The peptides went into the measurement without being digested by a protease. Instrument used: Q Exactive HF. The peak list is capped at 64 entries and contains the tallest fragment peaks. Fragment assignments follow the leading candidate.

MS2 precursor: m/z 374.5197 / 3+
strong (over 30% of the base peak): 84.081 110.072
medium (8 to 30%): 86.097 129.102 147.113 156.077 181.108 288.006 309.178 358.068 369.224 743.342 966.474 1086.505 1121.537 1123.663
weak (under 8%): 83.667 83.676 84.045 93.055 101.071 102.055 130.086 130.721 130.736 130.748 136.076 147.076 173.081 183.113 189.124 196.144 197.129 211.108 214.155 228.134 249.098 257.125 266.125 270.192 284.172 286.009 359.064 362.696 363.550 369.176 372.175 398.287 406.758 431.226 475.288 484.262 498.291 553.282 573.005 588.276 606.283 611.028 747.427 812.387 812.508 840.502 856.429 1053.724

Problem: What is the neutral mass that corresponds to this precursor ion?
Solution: (m/z − 1.00728) × 3 = 1120.537 Da.

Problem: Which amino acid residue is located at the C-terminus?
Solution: H, that is, histidine.

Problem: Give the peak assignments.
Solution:
- 84.045: Q-NH3 immonium
- 86.097: L/I immonium
- 101.071: Q immonium
- 110.072: H immonium
- 156.077: y1
- 249.098: b2-NH3
- 257.125: y2
- 266.125: b2
- 372.175: y7²⁺
- 484.262: y4
- 743.342: y7
- 856.429: y8
- 966.474: b9

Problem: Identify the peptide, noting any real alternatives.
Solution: HQIGSDRATH
Probability correct: 0.99

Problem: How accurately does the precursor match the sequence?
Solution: Theory gives m/z 374.5197; the error is then -0.1 ppm.

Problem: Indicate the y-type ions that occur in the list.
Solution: y1, y2, y4, y7 and y8.

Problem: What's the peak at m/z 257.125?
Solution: m/z 257.125 is assigned as y2, that is, the last 2 residues (TH), charge 1+.